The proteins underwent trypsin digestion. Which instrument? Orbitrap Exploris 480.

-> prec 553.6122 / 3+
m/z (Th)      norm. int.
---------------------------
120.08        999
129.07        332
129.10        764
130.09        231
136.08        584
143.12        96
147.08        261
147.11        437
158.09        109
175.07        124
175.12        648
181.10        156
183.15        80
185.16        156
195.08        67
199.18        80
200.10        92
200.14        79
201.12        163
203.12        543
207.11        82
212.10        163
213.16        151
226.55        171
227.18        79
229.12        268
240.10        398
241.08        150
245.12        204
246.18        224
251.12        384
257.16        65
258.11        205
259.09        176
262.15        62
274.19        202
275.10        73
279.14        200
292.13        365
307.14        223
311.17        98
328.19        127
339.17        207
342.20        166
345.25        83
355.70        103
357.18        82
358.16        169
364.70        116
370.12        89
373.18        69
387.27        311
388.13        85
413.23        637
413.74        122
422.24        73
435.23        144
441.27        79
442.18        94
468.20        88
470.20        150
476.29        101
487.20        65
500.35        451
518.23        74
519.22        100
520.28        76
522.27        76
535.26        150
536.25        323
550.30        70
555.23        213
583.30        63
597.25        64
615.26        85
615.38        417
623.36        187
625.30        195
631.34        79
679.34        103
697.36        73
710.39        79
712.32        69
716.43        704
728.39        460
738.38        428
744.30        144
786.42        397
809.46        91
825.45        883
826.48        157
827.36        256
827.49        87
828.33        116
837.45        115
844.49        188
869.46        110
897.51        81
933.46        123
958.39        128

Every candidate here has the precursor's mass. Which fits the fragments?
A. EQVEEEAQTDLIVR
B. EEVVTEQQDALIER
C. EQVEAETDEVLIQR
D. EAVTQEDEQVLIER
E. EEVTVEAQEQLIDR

(A)
How many b and y ions does each candidate match? 11 for A, 3 for B, 3 for C, 1 for D and 3 for E.

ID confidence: 99%
Peaks accounted for:
716.43: y(6)
175.12: y(1)
500.35: y(4)
615.38: y(5)
240.10: b(2)-H2O
387.27: y(3)
339.17: b(3)-H2O
258.11: b(2)
274.19: y(2)
844.49: y(7)
358.16: internal-VEE
342.20: internal-DLI
826.48: y(7)-H2O
241.08: b(2)-NH3
744.30: b(6)
413.74: y(7)-H2O^2+
158.09: y(1)-NH3
370.12: internal-EEE-H2O
388.13: internal-EEE
615.26: b(5)
357.18: b(3)
897.51: y(8)-H2O
441.27: internal-DLIV
257.16: y(2)-NH3
487.20: internal-VEEE
597.25: b(5)-H2O
Probably co-isolated: SSM[Oxidation]YFMVVK, charge 2, m/z 554.26; its peaks: y(1) 147.11, b(2) 175.07, y(2) 246.18, y(3) 345.25, y(4) 476.29, y(5) 623.36, y(6) 786.42, y(7) 933.46